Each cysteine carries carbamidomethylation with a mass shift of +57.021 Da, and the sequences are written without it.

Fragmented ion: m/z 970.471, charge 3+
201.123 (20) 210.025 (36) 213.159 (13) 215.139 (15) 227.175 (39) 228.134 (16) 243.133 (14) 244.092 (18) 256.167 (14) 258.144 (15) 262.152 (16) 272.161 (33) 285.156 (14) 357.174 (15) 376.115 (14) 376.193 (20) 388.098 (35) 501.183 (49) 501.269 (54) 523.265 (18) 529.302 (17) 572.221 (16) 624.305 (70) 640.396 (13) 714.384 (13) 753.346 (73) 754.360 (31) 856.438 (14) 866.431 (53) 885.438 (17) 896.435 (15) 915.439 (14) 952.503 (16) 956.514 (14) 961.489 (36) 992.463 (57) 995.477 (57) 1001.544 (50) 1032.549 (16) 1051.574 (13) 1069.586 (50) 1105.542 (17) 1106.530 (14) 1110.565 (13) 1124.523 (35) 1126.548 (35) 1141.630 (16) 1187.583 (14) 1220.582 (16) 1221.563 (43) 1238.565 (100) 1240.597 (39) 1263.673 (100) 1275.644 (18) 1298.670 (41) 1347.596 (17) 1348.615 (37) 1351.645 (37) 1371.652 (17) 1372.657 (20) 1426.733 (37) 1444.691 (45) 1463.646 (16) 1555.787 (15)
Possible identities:
#1 ILAQTLTDGGVMDELINEELETFNSR via the M+1 peak 90%
Monoisotopic mass: 2907.4172 Da
Matched intensity: 37%
Protein match: Dystrophin (DMD, P11532)
Protein positions: 1325-1350
Taxon: Homo sapiens
Peak labels:
201.123 (20)(?) 210.025 (36)(?) 213.159 (13)(?) 215.139 (15)(?) 227.175 (39)(b2) 228.134 (16)(?) 243.133 (14)(?) 244.092 (18)(?) 256.167 (14)(?) 258.144 (15)(?) 262.152 (16)(y2) 272.161 (33)(?) 285.156 (14)(?) 357.174 (15)(internal-INE) 376.115 (14)(internal-MDE) 376.193 (20)(y3) 388.098 (35)(?) 501.183 (49)(?) 501.269 (54)(?) 523.265 (18)(y4) 529.302 (17)(?) 572.221 (16)(?) 624.305 (70)(y5) 640.396 (13)(b6) 714.384 (13)(?) 753.346 (73)(y6) 754.360 (31)(?) 856.438 (14)(?) 866.431 (53)(y7) 885.438 (17)(?) 896.435 (15)(?) 915.439 (14)(?) 952.503 (16)(b10-H2O) 956.514 (14)(?) 961.489 (36)(?) 992.463 (57)(?) 995.477 (57)(y8) 1001.544 (50)(?) 1032.549 (16)(?) 1051.574 (13)(b11-H2O) 1069.586 (50)(b11) 1105.542 (17)(?) 1106.530 (14)(y9-H2O) 1110.565 (13)(?) 1124.523 (35)(y9) 1126.548 (35)(?) 1141.630 (16)(?) 1187.583 (14)(?) 1220.582 (16)(?) 1221.563 (43)(?) 1238.565 (100)(y10) 1240.597 (39)(?) 1263.673 (100)(?) 1275.644 (18)(?) 1298.670 (41)(?) 1347.596 (17)(?) 1348.615 (37)(?) 1351.645 (37)(y11) 1371.652 (17)(?) 1372.657 (20)(?) 1426.733 (37)(?) 1444.691 (45)(b14) 1463.646 (16)(?) 1555.787 (15)(?)

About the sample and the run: Biological source: Homo sapiens. Recorded for this sample: material: lung tissue; clinical group: lung adenocarcinoma tumor; method: nanoLC-MS/MS, Q Exactive Plus, data-dependent, label-free. Protease for the digest: trypsin. Fragmented using HCD.